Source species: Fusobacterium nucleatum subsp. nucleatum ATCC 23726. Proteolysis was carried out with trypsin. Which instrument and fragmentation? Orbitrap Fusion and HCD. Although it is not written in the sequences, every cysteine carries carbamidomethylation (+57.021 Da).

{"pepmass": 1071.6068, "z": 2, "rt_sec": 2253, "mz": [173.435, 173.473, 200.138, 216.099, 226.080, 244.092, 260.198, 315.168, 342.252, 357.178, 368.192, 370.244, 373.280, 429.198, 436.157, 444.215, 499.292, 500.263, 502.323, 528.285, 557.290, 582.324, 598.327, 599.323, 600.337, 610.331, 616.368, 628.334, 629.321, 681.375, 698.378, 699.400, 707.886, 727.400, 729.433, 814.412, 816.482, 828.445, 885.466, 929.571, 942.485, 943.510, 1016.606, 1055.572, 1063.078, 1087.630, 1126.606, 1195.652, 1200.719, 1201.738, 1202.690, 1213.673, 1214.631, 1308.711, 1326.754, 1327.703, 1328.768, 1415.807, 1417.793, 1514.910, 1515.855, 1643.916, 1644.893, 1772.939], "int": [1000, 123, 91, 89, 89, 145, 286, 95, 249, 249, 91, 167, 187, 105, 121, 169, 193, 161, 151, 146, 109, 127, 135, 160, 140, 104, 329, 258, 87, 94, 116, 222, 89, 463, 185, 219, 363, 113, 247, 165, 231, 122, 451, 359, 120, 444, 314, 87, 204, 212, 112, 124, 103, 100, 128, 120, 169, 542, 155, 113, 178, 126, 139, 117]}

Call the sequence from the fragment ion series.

With m/z 1071.6068 and charge 2+, the precursor has a neutral mass of 2141.199 Da.

Series: y; read from: C-terminus; start: water plus a proton (19.018):
y2 260.198: +241.180 = possibly K + L/I (order not shown)
y3 373.280: +113.082 = L/I
y4 502.323: +129.043 = E
y5 616.368: +114.045 = N
y7 816.482: +200.114 = possibly L/I + S, or T + V (order not shown)
y8 929.571: +113.089 = L/I
y9 1016.606: +87.035 = S
y10 1087.630: +71.024 = A
y11 1200.719: +113.089 = L/I
y12 1328.768: +128.049 = Q
y13 1415.807: +87.039 = S
y15 1643.916: +228.109 = possibly D + L/I, or E + V, or M + P (order not shown)
y16 1772.939: +129.023 = E
Spacing between the final y ion and MH+: 369.27 = a gap, not read here

b series, N-terminal end first, starting from the mass of a proton (1.007):
b2 200.138: +199.131 = possibly A + K (order not shown)
b4 370.244: +170.106 = possibly A + V, or G + L/I (order not shown)
b5 499.292: +129.048 = E
b6 628.334: +129.042 = E
b7 727.400: +99.066 = V
b9 942.485: +215.085 = possibly N + T, or Q + S (order not shown)
b10 1055.572: +113.087 = L/I
b11 1126.606: +71.034 = A

So far the sequence reads <gap 199.131><gap 170.106>EEVSQLASL<gap 200.114>NEL<gap 241.180>, with masses in place of the unread parts. Any L could be I.

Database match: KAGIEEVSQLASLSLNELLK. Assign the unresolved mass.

Gap 199.131 -> KA (199.132)
Gap 170.106 -> GI (170.106)
Gap 200.114 -> SL (200.116)
Gap 241.180 -> LK (241.179)
Calculated mass 2141.194 Da; observed 2141.199 Da.

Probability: 0.99
Assigned peaks:
260.198 y2
373.280 y3
502.323 y4
616.368 y5
816.482 y7
929.571 y8
1016.606 y9
1087.630 y10
1200.719 y11
1328.768 y12
1415.807 y13
1643.916 y15
1772.939 y16
943.510 y17 2+
200.138 b2
370.244 b4
499.292 b5
628.334 b6
727.400 b7
942.485 b9
1055.572 b10
528.285 b10 2+
1126.606 b11
885.466 b17 2+
699.400 y13-H2O 2+
610.331 b6-H2O
1195.652 b12-H2O
598.327 b12-H2O 2+
1308.711 b13-H2O
698.378 b14-H2O 2+
342.252 a4
600.337 a6
1063.078 prec-NH3 2+
216.099 internal SQ
226.080 internal NE-H2O
244.092 internal NE
315.168 internal VSQ
357.178 internal LNE
429.198 internal GIEE